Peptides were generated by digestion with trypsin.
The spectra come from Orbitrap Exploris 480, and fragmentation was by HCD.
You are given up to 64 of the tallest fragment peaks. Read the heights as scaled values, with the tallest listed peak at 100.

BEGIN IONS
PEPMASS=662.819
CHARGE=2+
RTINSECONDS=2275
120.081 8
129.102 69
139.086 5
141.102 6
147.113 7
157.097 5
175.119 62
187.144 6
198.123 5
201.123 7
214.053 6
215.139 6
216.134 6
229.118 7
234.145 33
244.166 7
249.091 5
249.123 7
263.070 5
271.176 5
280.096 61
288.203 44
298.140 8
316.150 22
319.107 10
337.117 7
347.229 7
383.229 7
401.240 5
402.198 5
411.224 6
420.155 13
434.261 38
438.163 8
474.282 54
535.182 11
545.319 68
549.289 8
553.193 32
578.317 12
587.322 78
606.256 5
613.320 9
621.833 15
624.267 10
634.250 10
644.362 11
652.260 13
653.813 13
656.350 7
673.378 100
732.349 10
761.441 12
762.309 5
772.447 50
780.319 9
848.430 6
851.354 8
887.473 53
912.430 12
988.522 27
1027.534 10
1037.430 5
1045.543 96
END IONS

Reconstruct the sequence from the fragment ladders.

From precursor m/z 662.819 and charge 2+, the neutral mass comes to 1323.623 Da.

Reading from the C-terminal end, the y series starts at water plus a proton (19.018):
y1 175.119: +156.101 = R
y2 288.203: +113.084 = L/I
y3 474.282: +186.079 = W
y4 545.319: +71.037 = A
y5 673.378: +128.059 = Q
y6 772.447: +99.069 = V
y7 887.473: +115.026 = D
y8 988.522: +101.049 = T
y9 1045.543: +57.021 = G
From the last y ion to the intact peptide (MH+): 279.09 = a stretch of undetermined residues

b series read N-terminus first; origin at a proton (1.007):
b(n) 280.096: +279.089 = a stretch of undetermined residues
b(n) 337.117: +57.021 = G
b(n) 438.163: +101.046 = T
b(n) 553.193: +115.030 = D
b(n) 652.260: +99.067 = V
b(n) 780.319: +128.059 = Q
b(n) 851.354: +71.035 = A
b(n) 1037.430: +186.076 = W
The last b ion falls 269.19 short of MH+ minus water, which corresponds to a gap consistent with L/I + R

The steps fix (279.089 Da)GTDVQAWLR, where a mass stands for residues that they leave open. Mass does not tell L from I, so L stands for either.

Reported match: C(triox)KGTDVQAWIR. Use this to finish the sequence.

- C(triox)K: calculated 279.089, observed 279.089
The whole peptide comes to 1323.624 Da, against 1323.623 measured.

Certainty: probable, 90%
Fragment annotation: y1 (175.119) | b2-NH3 (263.070) | y2-NH3 (271.176) | b2 (280.096) | y2 (288.203) | int. TDV-H2O (298.140) | int. TDV (316.150) | b3-H2O (319.107) | b3 (337.117) | int. KGTD (402.198) | b4-H2O (420.155) | b4 (438.163) | y3 (474.282) | b5-H2O (535.182) | y4 (545.319) | b5 (553.193) | y10-H2O++ (578.317) | y10++ (587.322) | a6 (624.267) | b6-H2O (634.250) | b6 (652.260) | prec-H2O++ (653.813) | y5-NH3 (656.350) | y5 (673.378) | b7-H2O (762.309) | y6 (772.447) | b7 (780.319) | b8 (851.354) | y7 (887.473) | y8 (988.522) | y9-H2O (1027.534) | b9 (1037.430) | y9 (1045.543)